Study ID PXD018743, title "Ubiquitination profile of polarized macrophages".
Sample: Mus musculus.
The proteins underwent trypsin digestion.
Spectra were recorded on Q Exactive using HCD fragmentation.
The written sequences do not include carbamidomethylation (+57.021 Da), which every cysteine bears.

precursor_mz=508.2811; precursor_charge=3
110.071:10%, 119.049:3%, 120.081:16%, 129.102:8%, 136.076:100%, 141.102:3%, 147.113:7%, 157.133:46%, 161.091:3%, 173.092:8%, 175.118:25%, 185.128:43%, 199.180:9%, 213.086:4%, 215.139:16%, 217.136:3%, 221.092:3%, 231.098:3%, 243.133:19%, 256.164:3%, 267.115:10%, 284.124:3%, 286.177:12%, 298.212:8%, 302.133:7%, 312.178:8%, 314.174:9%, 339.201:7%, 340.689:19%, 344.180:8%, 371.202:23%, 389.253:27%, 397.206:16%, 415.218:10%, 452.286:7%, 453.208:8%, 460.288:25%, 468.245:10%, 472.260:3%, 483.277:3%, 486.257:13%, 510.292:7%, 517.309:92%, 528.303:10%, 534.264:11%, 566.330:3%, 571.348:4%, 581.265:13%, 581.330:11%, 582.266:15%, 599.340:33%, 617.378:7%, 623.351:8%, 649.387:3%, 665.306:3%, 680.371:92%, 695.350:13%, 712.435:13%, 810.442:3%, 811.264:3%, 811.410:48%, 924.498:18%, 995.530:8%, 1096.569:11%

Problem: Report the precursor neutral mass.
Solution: That works out to 1521.821 Da: (m/z − 1.00728) × 3.

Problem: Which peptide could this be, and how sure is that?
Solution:
#1 LALETALMYGAK[+114.0429]K, 99%

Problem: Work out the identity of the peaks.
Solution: 147.113 [y_1]; 389.253 [y_2]; 460.288 [y_3]; 517.309 [y_4]; 680.371 [y_5]; 340.689 [y_5++]; 811.410 [y_6]; 924.498 [y_7]; 995.530 [y_8]; 1096.569 [y_9]; 185.128 [b_2]; 298.212 [b_3]; 528.303 [b_5]; 599.340 [b_6]; 129.102 [y_1-H2O]; 510.292 [b_5-H2O]; 581.330 [b_6-H2O]; 157.133 [a_2]; 571.348 [a_6]; 173.092 [int TA]; 213.086 [int ET-H2O]; 215.139 [int LE-CO]; 221.092 [int YG]; 231.098 [int ET]; 243.133 [int LE]; 284.124 [int ETA-H2O]; 286.177 [int TAL]; 302.133 [int ETA]; 344.180 [int LET]; 371.202 [int GAK[+114.0429]]; 415.218 [int ALET]; 534.264 [int YGAK[+114.0429]]; 136.076 [immonium Y]

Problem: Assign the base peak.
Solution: The peak at m/z 136.076 belongs to immonium Y, i.e. the immonium ion of tyrosine.

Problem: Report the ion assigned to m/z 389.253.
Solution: The ion y_2 gives the peak at m/z 389.253; it corresponds to the last 2 residues (KK), charge 1+.

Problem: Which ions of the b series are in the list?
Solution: b2, b3, b5 and b6.

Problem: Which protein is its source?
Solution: Coagulation factor XIII A chain (F13a1, Q8BH61), residues 493 to 505.